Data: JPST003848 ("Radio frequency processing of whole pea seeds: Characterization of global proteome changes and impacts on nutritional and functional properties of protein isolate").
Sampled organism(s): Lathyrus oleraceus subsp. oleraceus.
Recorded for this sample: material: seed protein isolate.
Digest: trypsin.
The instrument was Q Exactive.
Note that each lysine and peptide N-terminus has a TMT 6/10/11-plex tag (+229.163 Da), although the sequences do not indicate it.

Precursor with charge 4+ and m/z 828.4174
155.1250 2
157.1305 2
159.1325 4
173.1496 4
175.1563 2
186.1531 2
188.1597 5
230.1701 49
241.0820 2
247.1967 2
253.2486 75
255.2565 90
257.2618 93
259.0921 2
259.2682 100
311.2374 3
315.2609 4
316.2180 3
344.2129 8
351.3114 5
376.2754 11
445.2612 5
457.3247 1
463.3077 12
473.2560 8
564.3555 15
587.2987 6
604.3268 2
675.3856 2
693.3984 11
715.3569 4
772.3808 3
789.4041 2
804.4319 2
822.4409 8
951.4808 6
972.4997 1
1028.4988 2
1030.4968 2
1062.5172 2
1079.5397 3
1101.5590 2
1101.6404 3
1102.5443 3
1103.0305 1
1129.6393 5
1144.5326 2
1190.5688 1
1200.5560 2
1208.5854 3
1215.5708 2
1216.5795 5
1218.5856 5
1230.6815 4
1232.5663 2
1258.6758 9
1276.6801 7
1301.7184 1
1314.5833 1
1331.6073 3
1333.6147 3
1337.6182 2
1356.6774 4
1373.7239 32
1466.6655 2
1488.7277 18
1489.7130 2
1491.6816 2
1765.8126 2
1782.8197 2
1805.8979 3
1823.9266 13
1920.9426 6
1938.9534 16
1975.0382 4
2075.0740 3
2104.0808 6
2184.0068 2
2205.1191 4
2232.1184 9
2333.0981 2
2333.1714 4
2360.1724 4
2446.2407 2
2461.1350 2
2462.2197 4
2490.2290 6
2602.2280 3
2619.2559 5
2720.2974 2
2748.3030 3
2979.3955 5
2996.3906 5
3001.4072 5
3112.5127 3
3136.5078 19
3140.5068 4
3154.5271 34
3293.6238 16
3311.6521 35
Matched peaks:
y1+	376.2754
y2+	463.3077
y3+	564.3555
y4+	693.3984
y5+	822.4409
y6+	951.4808
y7+	1079.5397
y8+	1208.5854
y9+	1337.6182
y10+	1466.6655
y11+	1823.9266
y12+	1938.9534
b1+	344.2129
b2+	473.2560
b3+	587.2987
b4+	715.3569
b5+	772.3808
b6+	1129.6393
b7+	1258.6758
b13+	2232.1184
b14+	2360.1724
y4-H2O+	675.3856
y5-H2O+	804.4319
y7-NH3+	1062.5172
y8-H2O+	1190.5688
y12-H2O+	1920.9426
a1+	316.2180
a2+	445.2612
a6+	1101.6404
a7+	1230.6815
cleaved tag	230.1701
Top hit: NENQGKENDKEEEQEEETSK
Chance of being right: 0.90
PTMs: only the fixed ones | Chemical formula: C125[13C]16H228N32[15N]4O54 | Precursor error: -6.5 ppm | Share of listed intensity explained: 25% | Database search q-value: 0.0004 | Order not fixed by the main ion series: none